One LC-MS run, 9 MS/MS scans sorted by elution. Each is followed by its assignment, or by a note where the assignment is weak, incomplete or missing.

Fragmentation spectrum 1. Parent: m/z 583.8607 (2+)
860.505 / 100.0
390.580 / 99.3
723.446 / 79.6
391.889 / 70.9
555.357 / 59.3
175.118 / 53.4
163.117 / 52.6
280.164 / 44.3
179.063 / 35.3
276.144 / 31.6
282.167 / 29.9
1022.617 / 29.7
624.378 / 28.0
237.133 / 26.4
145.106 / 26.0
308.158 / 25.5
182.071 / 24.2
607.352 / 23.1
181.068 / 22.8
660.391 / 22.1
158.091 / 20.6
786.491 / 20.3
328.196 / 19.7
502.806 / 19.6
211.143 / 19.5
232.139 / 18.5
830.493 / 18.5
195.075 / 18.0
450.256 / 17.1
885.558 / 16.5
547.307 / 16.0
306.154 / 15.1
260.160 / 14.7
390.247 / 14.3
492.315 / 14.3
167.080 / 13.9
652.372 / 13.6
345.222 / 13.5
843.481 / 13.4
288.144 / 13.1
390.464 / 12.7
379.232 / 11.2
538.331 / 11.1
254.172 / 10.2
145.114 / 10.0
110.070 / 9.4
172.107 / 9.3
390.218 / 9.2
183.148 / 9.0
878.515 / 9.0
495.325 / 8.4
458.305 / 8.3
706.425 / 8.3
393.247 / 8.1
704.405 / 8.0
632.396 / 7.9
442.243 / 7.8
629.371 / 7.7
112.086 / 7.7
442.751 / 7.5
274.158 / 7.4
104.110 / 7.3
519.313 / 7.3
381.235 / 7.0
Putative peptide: no reliable match

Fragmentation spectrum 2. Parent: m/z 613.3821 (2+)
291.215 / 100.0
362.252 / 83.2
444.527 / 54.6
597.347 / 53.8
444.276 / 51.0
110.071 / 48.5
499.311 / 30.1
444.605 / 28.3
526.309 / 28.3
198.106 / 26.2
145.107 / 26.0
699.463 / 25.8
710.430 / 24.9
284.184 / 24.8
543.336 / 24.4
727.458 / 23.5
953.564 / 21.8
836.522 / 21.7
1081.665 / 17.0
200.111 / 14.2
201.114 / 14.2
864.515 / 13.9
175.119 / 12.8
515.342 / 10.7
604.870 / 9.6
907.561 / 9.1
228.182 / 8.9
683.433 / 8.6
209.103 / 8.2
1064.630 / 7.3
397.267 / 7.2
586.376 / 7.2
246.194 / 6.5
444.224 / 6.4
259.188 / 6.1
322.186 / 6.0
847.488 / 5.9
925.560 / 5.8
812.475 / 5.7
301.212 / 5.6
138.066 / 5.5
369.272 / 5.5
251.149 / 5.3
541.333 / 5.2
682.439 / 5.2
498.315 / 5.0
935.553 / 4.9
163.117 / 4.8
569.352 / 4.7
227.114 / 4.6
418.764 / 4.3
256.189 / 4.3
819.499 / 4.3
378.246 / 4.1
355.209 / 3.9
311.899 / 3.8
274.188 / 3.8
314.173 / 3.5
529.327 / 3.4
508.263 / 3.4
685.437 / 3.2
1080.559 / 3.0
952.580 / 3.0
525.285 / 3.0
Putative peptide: [iTRAQ4plex]-RIEALHAK[iTRAQ4plex]
Match confidence: 90%
Organism: Homo sapiens
Residues whose order the peaks leave open: A4-L5
Peaks accounted for:
291.215 → y1
362.252 → y2
597.347 → b4-NH3
110.071 → imm(H)
499.311 → y3
526.309 → b3-NH3
145.107 → cleaved tag
699.463 → a5
710.430 → b5-NH3
543.336 → b3
727.458 → b5
836.522 → a6
864.515 → b6
515.342 → a3
604.870 → prec-NH3(2+)
907.561 → a7
683.433 → y5
209.103 → internal HA
397.267 → b2-NH3
322.186 → internal ALH
847.488 → b6-NH3
925.560 → y7
812.475 → y6
301.212 → b1
251.149 → internal LH
935.553 → b7
274.188 → y1-NH3
314.173 → internal IEA

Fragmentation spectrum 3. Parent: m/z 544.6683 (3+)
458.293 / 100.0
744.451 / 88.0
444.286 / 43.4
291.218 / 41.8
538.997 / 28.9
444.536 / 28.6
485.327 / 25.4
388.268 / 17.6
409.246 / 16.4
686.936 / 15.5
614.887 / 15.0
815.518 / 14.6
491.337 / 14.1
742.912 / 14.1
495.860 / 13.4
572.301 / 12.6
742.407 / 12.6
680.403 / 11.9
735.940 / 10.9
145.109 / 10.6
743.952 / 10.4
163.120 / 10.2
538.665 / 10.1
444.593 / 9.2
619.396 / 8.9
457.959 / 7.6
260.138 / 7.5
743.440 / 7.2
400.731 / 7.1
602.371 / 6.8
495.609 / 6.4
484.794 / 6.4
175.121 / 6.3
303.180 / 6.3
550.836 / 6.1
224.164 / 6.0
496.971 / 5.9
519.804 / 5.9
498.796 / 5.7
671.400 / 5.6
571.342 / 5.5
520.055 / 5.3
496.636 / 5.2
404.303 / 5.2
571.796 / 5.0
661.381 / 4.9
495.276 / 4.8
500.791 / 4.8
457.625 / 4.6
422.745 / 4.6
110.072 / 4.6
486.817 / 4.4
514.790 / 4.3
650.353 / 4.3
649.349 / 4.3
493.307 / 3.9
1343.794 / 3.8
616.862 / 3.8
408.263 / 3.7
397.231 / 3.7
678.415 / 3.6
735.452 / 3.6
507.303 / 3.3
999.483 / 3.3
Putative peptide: [iTRAQ4plex]-DK[iTRAQ4plex]ERPVQSLK[iTRAQ4plex]
Match confidence: 95%
Organism: Homo sapiens
Residues whose order the peaks leave open: P5-V6
Peaks accounted for:
458.293 → y9(3+)
291.218 → y1
538.997 → prec-NH3(3+)
409.246 → b4(2+)
686.936 → y9(2+)
815.518 → y6
491.337 → y3
145.109 → cleaved tag
538.665 → prec-H2O(3+)
619.396 → y4
260.138 → b1
400.731 → b4-NH3(2+)
602.371 → y4-NH3
550.836 → y8(2+)
498.796 → b6-NH3(2+)
671.400 → b9(2+)
571.342 → b7(2+)
404.303 → y2
661.381 → b3
408.263 → y6(2+)
507.303 → b6(2+)

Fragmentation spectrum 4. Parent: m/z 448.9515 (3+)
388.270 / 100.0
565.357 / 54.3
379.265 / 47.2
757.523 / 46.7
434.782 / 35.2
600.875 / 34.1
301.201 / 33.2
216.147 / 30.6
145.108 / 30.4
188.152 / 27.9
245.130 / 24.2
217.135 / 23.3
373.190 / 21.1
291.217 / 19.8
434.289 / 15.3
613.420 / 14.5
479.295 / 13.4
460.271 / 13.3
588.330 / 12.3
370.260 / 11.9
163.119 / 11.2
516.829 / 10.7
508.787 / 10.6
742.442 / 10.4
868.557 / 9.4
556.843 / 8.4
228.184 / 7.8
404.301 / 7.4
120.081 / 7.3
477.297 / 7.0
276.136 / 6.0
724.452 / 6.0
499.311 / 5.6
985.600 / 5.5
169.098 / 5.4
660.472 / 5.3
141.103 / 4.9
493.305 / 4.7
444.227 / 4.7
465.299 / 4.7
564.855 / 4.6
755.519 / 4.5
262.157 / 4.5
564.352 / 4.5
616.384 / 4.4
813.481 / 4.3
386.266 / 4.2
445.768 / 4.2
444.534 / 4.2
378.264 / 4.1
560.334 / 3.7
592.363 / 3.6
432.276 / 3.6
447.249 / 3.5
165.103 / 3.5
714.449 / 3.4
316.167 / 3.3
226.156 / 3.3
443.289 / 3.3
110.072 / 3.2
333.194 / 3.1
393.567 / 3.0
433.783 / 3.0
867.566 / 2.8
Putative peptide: [iTRAQ4plex]-APFQPK[iTRAQ4plex]PK[iTRAQ4plex]
Match confidence: 95%
Organism: Homo sapiens
Residues whose order the peaks leave open: none
Peaks accounted for:
388.270 → y2
565.357 → y7(2+)
379.265 → y4(2+)
757.523 → y4
434.782 → y5-NH3(2+)
216.147 → b1
145.108 → cleaved tag
188.152 → a1
245.130 → internal PF
217.135 → internal PF-CO
373.190 → internal PFQ
291.217 → y1
479.295 → b6(2+)
460.271 → b3
588.330 → b4
370.260 → y2-H2O
516.829 → y6(2+)
742.442 → internal PFQPK[iTRAQ4plex]
868.557 → y5-NH3
556.843 → y7-NH3(2+)
120.081 → imm(F)
276.136 → internal FQ
660.472 → y3
560.334 → a4
432.276 → a3

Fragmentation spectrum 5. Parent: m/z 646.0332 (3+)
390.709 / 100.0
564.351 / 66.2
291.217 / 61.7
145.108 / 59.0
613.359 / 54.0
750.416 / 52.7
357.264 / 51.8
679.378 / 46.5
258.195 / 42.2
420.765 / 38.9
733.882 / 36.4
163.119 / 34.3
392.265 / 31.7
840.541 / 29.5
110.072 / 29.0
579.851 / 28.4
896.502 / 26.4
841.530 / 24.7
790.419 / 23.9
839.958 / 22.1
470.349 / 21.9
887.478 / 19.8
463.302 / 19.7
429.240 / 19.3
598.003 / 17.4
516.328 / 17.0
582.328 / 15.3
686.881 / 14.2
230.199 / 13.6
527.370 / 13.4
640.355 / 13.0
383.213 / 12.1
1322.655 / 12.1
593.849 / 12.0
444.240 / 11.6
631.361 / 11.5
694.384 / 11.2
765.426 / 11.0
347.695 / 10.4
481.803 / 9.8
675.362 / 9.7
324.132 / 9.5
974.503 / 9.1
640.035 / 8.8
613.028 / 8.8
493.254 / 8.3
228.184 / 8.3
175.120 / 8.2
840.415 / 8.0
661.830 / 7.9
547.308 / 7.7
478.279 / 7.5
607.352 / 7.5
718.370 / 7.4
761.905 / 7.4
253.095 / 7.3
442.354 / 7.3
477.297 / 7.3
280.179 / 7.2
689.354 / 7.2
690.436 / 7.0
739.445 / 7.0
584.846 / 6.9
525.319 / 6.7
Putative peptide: no confident match

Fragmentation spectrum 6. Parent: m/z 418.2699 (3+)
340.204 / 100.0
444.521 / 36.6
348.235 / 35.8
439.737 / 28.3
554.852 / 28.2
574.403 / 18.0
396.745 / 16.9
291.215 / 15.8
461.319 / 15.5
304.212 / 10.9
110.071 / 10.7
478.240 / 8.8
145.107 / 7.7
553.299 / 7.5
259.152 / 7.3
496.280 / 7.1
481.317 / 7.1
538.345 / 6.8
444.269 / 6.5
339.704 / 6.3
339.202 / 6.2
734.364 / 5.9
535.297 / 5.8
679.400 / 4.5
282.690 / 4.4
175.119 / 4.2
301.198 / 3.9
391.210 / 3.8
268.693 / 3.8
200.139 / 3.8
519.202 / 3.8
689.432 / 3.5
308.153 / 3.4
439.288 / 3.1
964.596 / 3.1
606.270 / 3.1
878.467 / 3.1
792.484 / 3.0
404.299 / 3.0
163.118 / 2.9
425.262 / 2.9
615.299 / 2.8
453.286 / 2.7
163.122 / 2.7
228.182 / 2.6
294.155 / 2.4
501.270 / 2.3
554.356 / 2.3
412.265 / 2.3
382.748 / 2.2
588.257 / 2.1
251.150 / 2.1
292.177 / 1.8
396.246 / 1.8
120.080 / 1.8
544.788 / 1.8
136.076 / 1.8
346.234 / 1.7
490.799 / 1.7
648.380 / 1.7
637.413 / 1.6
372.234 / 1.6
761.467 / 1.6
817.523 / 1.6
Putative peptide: [iTRAQ4plex]-FK[iTRAQ4plex]DLIGK[iTRAQ4plex]
Match confidence: 90%
Residues whose order the peaks leave open: none
Peaks accounted for:
340.204 → b3(2+)
348.235 → y2
574.403 → y4
396.745 → b4(2+)
291.215 → y1
461.319 → y3
145.107 → cleaved tag
481.317 → y6(2+)
679.400 → b3
282.690 → b2(2+)
689.432 → y5
792.484 → b4
453.286 → b5(2+)
412.265 → prec-H2O(3+)
292.177 → b1
120.080 → imm(F)

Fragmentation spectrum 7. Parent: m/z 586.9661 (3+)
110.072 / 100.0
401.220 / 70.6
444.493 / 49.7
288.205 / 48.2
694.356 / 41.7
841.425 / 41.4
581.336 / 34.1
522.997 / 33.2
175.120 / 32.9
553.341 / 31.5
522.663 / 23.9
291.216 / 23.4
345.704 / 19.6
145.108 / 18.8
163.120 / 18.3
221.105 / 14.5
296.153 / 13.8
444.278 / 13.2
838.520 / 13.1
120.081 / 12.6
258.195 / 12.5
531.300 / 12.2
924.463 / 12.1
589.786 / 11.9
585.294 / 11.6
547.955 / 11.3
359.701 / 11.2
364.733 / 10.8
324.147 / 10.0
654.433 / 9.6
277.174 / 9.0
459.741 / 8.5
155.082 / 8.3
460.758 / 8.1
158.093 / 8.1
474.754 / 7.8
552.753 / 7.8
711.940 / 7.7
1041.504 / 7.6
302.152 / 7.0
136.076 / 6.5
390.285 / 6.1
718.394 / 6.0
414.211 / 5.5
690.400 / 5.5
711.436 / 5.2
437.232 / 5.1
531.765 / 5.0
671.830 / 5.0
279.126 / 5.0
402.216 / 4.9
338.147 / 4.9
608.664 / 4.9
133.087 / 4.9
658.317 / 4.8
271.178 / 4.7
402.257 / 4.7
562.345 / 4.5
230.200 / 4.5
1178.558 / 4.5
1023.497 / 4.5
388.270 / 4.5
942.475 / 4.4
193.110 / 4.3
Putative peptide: unidentified

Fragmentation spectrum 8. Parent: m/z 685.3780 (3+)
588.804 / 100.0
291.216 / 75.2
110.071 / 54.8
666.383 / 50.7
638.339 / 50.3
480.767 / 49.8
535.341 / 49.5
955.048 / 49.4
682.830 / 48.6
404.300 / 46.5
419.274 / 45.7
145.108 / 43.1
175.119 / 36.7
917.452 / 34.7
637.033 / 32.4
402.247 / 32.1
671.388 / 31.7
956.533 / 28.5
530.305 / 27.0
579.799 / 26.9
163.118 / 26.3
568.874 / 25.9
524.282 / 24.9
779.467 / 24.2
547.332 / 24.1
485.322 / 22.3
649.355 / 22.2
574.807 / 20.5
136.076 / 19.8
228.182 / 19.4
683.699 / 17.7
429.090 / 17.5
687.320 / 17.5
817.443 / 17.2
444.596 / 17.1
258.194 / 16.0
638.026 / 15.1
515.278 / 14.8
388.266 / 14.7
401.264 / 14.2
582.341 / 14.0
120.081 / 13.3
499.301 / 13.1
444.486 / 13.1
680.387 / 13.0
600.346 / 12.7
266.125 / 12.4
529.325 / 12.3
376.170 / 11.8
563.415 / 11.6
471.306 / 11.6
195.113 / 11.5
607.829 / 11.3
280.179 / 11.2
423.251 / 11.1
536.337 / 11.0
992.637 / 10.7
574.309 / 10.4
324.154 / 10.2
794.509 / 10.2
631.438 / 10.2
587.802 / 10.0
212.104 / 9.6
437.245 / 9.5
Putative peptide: [iTRAQ4plex]-GK[iTRAQ4plex]IEEDSEVLMMIK[iTRAQ4plex]
Match confidence: 98%
Organism: Homo sapiens
Residues whose order the peaks leave open: G1-E5
Peaks accounted for:
588.804 → b8(2+)
291.216 → y1
666.383 → y4
638.339 → b9(2+)
480.767 → b6(2+)
535.341 → y3
404.300 → y2
145.108 → cleaved tag
579.799 → b8-H2O(2+)
524.282 → b7(2+)
779.467 → y5
649.355 → y4-NH3
515.278 → b7-H2O(2+)
376.170 → internal LMM
423.251 → b5(2+)
536.337 → y3 isotope

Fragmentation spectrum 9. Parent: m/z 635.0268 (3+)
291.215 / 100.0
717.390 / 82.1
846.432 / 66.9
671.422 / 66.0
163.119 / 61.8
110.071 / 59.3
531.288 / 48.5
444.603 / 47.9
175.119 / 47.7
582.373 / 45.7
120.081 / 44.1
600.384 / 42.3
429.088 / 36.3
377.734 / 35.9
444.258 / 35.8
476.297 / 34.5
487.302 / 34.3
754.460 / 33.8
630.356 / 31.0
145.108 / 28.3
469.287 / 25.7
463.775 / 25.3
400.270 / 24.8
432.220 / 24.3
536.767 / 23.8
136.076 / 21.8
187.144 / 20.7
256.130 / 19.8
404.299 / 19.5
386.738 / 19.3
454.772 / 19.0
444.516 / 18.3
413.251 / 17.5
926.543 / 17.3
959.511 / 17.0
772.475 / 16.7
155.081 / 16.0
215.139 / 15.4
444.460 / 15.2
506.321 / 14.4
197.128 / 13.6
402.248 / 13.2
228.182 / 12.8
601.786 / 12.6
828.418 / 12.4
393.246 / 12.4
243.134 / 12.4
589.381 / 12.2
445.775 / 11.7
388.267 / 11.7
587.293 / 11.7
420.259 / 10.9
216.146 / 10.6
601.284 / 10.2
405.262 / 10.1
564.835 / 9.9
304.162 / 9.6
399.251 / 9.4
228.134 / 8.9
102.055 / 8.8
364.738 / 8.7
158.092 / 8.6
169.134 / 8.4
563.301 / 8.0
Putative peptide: [iTRAQ4plex]-ALASLATATLESVVQER
Match confidence: 99%
Organism: Homo sapiens
Residues whose order the peaks leave open: L2-A3, A8-T9
Peaks accounted for:
717.390 → y6
846.432 → y7
671.422 → b6
531.288 → y4
175.119 → y1
582.373 → b5-H2O
600.384 → b5
487.302 → b4
754.460 → b7-H2O
630.356 → y5
145.108 → cleaved tag
469.287 → b4-H2O
400.270 → b3
432.220 → y3
187.144 → internal TL-CO
926.543 → b9-H2O
959.511 → y8
772.475 → b7
215.139 → internal TL
197.128 → internal TL-H2O
828.418 → y7-H2O
243.134 → internal LE
216.146 → b1
304.162 → y2
228.134 → internal VQ
102.055 → imm(E)
158.092 → y1-NH3

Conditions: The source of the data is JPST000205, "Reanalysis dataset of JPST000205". Organism(s): Homo sapiens. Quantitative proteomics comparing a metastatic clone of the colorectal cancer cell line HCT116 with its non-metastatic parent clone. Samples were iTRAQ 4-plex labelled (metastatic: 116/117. Enzyme used for proteolysis: trypsin. Instrument of acquisition: LTQ Orbitrap Velos.